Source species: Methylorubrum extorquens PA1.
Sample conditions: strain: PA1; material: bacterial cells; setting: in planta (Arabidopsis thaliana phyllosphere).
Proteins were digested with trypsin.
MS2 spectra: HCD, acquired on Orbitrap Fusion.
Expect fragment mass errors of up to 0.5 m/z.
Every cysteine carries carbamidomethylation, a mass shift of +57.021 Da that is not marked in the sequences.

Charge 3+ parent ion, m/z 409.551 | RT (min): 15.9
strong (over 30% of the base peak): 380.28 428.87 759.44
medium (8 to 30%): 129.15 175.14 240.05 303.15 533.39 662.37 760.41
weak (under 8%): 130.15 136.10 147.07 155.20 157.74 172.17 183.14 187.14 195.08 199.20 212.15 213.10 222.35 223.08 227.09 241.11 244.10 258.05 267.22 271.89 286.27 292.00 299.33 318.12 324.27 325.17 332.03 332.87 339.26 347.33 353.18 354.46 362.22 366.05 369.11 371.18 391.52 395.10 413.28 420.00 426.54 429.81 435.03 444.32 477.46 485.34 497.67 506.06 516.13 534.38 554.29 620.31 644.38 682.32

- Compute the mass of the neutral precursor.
  That works out to 1225.631 Da: (m/z − 1.00728) × 3.

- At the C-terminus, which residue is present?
  Arginine, written R.

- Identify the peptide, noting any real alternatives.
  EQLPPETEKR
Assignment confidence: high, 99%
Lower-ranked matches: none

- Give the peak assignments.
  - 175.14: y_1
- 240.05: b_2-H2O
- 258.05: b_2
- 303.15: y_2
- 353.18: b_3-H2O
- 371.18: b_3
- 380.28: y_6^2+
- 428.87: y_7^2+
- 485.34: y_8^2+
- 533.39: y_4
- 662.37: y_5
- 759.44: y_6
- 760.41: y_6 M+1

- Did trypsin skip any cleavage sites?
  1 (after K9).

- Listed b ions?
  b2 and b3.

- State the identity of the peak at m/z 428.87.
  Peak m/z 428.87 -> y_7^2+: the last 7 residues (PPETEKR), charge 2+.

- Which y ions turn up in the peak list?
  y1, y2, y4, y5, y6, y7 and y8.